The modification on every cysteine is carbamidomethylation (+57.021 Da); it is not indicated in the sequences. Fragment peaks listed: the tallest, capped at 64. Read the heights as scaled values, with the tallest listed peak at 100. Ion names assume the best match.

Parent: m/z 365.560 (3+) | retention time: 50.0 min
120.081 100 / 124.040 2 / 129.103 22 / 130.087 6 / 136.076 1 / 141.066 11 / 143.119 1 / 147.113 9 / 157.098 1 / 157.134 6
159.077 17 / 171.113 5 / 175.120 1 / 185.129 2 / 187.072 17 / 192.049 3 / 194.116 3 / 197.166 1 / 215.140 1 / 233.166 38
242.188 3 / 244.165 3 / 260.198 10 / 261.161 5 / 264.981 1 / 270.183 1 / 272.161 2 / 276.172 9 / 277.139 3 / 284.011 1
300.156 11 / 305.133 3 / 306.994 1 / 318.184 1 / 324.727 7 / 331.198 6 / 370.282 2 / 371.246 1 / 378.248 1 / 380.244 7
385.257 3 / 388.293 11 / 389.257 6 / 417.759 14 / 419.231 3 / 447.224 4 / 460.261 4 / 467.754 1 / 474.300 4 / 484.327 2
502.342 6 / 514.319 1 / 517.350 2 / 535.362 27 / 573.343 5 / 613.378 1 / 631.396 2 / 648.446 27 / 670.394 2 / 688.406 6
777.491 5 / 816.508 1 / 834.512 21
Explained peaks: 147.113 -> y1 +K, 260.198 -> y2 +L, 388.293 -> y3 +K, 535.362 -> y4 +F, 648.446 -> y5 +L, 324.727 -> y5 2+, 777.491 -> y6 +E, 834.512 -> y7 +G, 417.759 -> y7 2+, 474.300 -> y8 2+ +I, 261.161 -> b2 +FI, 318.184 -> b3 +G, 447.224 -> b4 +E, 129.103 -> y1-H2O, 130.087 -> y1-NH3, 242.188 -> y2-H2O, 370.282 -> y3-H2O, 517.350 -> y4-H2O, 380.244 -> y6-H2O 2+, 816.508 -> y7-H2O, 233.166 -> a2, 419.231 -> a4, 143.119 -> int(IG-CO), 159.077 -> int(GE-CO), 171.113 -> int(IG), 187.072 -> int(GE), 276.172 -> int(FK), 300.156 -> int(IGE), 389.257 -> int(LFK), 502.342 -> int(LFKL), 120.081 -> Imm-F
Suggested sequence: FIGELFKLK (99%)
Elemental formula: C55H87N11O12 | Share of listed intensity explained: 83% | Bond coverage: 8 of 8 | Neutral mass: 1093.658 Da | Residues the ladder does not order: none

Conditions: Sample source (organism): Homo sapiens. Protease used: trypsin. Note that fragmentation was by HCD.